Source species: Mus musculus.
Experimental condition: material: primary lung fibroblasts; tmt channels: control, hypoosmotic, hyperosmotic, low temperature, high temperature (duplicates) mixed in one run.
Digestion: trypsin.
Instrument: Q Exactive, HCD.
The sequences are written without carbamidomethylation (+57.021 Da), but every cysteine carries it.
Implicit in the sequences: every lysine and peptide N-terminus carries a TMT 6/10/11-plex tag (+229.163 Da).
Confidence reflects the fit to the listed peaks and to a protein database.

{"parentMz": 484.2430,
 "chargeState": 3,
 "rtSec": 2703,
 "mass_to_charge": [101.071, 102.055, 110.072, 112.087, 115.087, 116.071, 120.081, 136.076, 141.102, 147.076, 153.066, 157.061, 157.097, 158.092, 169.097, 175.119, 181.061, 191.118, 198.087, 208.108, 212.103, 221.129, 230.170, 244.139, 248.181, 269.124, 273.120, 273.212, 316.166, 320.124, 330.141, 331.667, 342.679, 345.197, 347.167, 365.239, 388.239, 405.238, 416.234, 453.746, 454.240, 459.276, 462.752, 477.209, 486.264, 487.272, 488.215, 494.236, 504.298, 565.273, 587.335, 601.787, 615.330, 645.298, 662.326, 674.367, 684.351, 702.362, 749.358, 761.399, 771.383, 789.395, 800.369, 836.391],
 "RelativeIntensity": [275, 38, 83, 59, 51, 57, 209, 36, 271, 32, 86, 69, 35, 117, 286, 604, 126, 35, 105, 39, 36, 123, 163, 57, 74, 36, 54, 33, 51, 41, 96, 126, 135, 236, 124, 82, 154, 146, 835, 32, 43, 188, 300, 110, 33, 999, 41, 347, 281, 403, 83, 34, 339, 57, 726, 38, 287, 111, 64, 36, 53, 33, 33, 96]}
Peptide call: DAAQSSPAFGDR, near certain, 99%
Chemical formula: C58[13C]4H96N17[15N]O22; Monoisotopic mass: 1449.7051 Da; Error: +1.4 ppm; Matched intensity: 77%; From protein: Delta-aminolevulinic acid dehydratase (Alad, P10518); Location: 210-221; Protein's organism: Mus musculus; Observed mass: 1449.707 Da; Residues the ladder does not order: G10-D11
Labelled peaks: y1 at 175.119; y3 at 347.167; y4 at 494.236; y5 at 565.273; y6 at 662.326; y6^2 at 331.667; y7 at 749.358; y8 at 836.391; b1 at 345.197; b2 at 416.234; b3 at 487.272; b4 at 615.330; b5 at 702.362; b6 at 789.395; y1-NH3 at 158.092; y2-NH3 at 273.120; y3-NH3 at 330.141; y4-NH3 at 477.209; y6-NH3 at 645.298; b5-H2O at 684.351; b6-H2O at 771.383; a2 at 388.239; a3 at 459.276; a4 at 587.335; a5 at 674.367; a6 at 761.399; int. PA-CO at 141.102; int. PA at 169.097; int. PAF at 316.166; int. FGD at 320.124; int. PAFGD at 488.215; Q immonium at 101.071; R-NH3 immonium at 112.087; F immonium at 120.081; cleaved tag at 230.170